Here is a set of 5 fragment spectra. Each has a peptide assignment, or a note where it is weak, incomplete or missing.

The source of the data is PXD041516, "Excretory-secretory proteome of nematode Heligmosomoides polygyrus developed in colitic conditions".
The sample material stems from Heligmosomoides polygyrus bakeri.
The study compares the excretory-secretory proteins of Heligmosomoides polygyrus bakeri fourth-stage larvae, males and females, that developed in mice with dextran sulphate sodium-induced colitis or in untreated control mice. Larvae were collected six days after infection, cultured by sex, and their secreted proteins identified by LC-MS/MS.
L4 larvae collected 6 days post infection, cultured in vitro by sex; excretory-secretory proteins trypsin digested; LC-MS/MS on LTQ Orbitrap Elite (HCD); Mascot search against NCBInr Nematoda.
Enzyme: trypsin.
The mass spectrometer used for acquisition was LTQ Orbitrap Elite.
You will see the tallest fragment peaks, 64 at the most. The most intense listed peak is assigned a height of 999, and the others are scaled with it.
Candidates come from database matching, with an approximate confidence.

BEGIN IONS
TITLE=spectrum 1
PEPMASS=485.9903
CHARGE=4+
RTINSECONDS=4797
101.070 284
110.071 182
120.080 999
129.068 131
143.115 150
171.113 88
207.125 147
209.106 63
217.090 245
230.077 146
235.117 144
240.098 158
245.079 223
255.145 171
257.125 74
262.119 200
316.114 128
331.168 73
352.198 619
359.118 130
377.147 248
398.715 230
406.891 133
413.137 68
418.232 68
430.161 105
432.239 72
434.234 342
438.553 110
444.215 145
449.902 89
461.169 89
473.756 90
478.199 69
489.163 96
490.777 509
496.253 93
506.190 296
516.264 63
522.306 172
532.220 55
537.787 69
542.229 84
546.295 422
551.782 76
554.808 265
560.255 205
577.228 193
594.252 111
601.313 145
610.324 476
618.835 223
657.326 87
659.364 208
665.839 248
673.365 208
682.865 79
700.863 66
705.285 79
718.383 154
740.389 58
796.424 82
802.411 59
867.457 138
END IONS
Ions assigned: 101.070: imm(Q); 110.071: imm(H); 120.080: imm(F); 171.113: internal-GL; 207.125: internal-PH-CO; 209.106: internal-AH; 230.077: internal-ND; 235.117: internal-PH; 245.079: internal-DE; 255.145: y(2); 257.125: internal-QQ; 262.119: b(2); 316.114: internal-DEA; 352.198: y(3); 359.118: internal-NDE; 377.147: b(3); 398.715: y(7)++; 430.161: internal-NDEA; 434.234: y(8)++; 489.163: b(4)-NH3; 490.777: y(9)++; 506.190: b(4); 522.306: y(5); 546.295: y(10)-NH3++; 554.808: y(10)++; 577.228: b(5); 610.324: y(11)-NH3++; 618.835: y(11)++; 659.364: y(6); 682.865: y(12)++; 705.285: b(6); 718.383: y(13)++; 796.424: y(7); 867.457: y(8)
Proposed peptide: FNDEAQQQLAHHGLPHV (0.99)

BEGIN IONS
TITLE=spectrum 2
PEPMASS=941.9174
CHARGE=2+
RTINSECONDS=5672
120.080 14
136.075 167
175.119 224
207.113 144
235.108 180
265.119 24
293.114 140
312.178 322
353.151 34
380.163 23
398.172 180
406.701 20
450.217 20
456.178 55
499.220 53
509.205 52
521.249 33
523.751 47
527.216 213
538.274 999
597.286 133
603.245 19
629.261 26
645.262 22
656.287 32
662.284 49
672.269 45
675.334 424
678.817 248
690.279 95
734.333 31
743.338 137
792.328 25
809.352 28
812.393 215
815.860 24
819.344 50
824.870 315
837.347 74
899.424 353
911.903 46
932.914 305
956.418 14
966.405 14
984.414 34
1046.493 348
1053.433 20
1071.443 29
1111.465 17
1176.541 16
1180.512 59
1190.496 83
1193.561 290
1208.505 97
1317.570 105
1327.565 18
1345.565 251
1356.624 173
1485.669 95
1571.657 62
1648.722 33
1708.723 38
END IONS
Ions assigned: 120.080: imm(F); 136.075: imm(Y); 175.119: y(1); 207.113: a(2); 235.108: b(2); 265.119: internal-YE-CO; 293.114: internal-YE; 312.178: y(2); 380.163: b(3)-H2O; 398.172: b(3); 450.217: y(7)++; 456.178: internal-YEY; 499.220: a(4); 509.205: b(4)-H2O; 521.249: y(4)-NH3; 523.751: y(8)++; 527.216: b(4); 538.274: y(4); 597.286: y(9)++; 603.245: internal-FYEY; 662.284: a(5); 672.269: b(5)-H2O; 675.334: y(5); 678.817: y(10)++; 690.279: b(5); 734.333: y(11)-H2O++; 743.338: y(11)++; 809.352: a(6); 812.393: y(6); 815.860: y(12)-H2O++; 819.344: b(6)-H2O; 824.870: y(12)++; 837.347: b(6); 899.424: y(7); 932.914: prec-H2O++; 956.418: a(7); 966.405: b(7)-H2O; 984.414: b(7); 1046.493: y(8); 1053.433: b(8)-H2O; 1071.443: b(8); 1176.541: y(9)-NH3; 1180.512: a(9); 1190.496: b(9)-H2O; 1193.561: y(9); 1208.505: b(9); 1317.570: a(10); 1327.565: b(10)-H2O; 1345.565: b(10); 1356.624: y(10); 1485.669: y(11); 1571.657: b(12); 1648.722: y(12); 1708.723: b(13)
Proposed peptide: SFYEYFFSHHPEHR (0.99)

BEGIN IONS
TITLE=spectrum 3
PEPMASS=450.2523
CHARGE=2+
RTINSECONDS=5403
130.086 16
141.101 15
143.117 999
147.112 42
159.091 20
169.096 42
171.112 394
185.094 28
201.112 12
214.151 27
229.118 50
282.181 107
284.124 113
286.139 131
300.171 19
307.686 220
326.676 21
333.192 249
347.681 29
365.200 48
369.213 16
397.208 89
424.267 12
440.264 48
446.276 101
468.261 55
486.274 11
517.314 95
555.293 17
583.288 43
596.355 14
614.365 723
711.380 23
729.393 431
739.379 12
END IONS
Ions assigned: 130.086: y(1)-NH3; 141.101: internal-PA-CO; 143.117: a(2); 147.112: y(1); 159.091: imm(W); 169.096: internal-PA; 171.112: b(2); 229.118: internal-LD; 282.181: internal-PAL; 284.124: internal-DPA; 286.139: b(3); 300.171: internal-LW; 307.686: y(5)++; 333.192: y(2); 365.200: y(6)++; 397.208: internal-LDPA; 446.276: y(3); 468.261: internal-PALW; 517.314: y(4); 614.365: y(5); 711.380: y(6)-H2O; 729.393: y(6)
Proposed peptide: GLDPALWK (0.99)

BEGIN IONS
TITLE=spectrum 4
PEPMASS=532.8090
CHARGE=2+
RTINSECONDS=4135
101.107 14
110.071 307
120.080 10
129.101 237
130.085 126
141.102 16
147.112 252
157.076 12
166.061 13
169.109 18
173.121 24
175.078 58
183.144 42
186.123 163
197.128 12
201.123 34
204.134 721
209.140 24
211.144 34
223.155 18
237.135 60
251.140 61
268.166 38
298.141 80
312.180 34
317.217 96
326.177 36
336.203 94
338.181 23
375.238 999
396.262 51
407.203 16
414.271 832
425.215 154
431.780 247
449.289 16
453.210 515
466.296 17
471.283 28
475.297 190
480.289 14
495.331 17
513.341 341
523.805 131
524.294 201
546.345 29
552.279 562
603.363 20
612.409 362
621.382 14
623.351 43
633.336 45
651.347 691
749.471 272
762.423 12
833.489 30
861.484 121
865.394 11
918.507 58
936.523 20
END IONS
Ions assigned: 101.107: imm(K); 110.071: imm(H); 129.101: y(1)-H2O; 130.085: y(1)-NH3; 147.112: y(1); 186.123: y(2)-H2O; 197.128: internal-VP; 201.123: internal-SL; 204.134: y(2); 209.140: internal-HV-CO; 211.144: internal-PL; 237.135: internal-HV; 268.166: internal-PLG; 298.141: b(3)-H2O; 317.217: y(3); 326.177: b(6)++; 336.203: internal-HVV; 338.181: internal-SLH; 375.238: y(7)++; 396.262: y(4)-H2O; 414.271: y(4); 425.215: a(4); 431.780: y(8)++; 449.289: internal-LHVV; 453.210: b(4); 466.296: y(9)-H2O++; 475.297: y(9)++; 513.341: y(5); 523.805: prec-H2O++; 524.294: prec-NH3++; 552.279: b(5); 612.409: y(6); 623.351: a(6); 633.336: b(6)-H2O; 651.347: b(6); 749.471: y(7); 833.489: a(8); 861.484: b(8); 918.507: b(9)
Proposed peptide: DSLHVVPLGK (0.50); else DSLHVVPIGK (0.50)
The sequence fits with Ile and with Leu.

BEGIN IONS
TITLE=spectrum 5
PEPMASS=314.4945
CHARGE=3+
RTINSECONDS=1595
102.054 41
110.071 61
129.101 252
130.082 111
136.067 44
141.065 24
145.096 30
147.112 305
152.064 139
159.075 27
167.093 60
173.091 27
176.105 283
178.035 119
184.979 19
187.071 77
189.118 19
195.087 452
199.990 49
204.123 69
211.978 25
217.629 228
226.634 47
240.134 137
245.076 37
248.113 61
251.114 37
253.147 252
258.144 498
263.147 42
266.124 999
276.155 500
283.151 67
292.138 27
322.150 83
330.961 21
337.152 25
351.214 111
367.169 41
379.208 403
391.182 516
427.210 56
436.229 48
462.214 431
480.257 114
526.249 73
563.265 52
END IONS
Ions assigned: 102.054: imm(E); 110.071: imm(H); 129.101: y(1)-H2O; 145.096: internal-TA-CO; 147.112: y(1); 159.075: internal-AD-CO; 167.093: a(2); 173.091: internal-TA; 187.071: internal-AD; 195.087: b(2); 245.076: internal-DE; 248.113: b(3)-H2O; 258.144: y(2)-H2O; 266.124: b(3); 276.155: y(2); 351.214: a(4); 379.208: b(4); 391.182: y(3); 462.214: y(4); 480.257: b(5); 563.265: y(5)
Proposed peptide: GHALTADEK (0.99)